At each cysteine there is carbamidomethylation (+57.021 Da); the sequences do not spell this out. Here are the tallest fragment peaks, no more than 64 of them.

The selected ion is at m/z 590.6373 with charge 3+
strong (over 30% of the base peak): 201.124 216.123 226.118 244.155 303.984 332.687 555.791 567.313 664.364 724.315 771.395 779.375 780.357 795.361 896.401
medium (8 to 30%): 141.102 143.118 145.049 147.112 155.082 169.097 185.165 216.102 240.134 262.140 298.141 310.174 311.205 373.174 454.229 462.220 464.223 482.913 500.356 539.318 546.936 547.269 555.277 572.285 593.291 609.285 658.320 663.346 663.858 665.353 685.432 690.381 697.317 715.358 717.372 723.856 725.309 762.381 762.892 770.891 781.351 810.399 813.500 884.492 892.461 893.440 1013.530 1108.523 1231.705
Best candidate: IPENLPPLTADFAEDK, secure, 99%
Chemical formula: C80H124N18O27
Monoisotopic mass: 1768.8883 Da
Backbone bonds with an ion: 10 of 15
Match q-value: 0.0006
From protein: Albumin (ALB, P02769)
Stretches of unproven order: I1-N4, P7-L8, A13-E14
Peak identities:
567.313,b5
896.401,y8
724.315,y6
795.361,y7
664.364,b6
147.112,y1
609.285,y5
454.229,b4
539.318,a5
373.174,y3-H2O
462.220,y4
262.140,y2
593.291,y11-H2O^2+

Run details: The sample material stems from Bos taurus. Conditions of this sample: material: testes parenchyma. Protease for the digest: trypsin. Tandem mass spectra were obtained on Q Exactive by means of HCD fragmentation.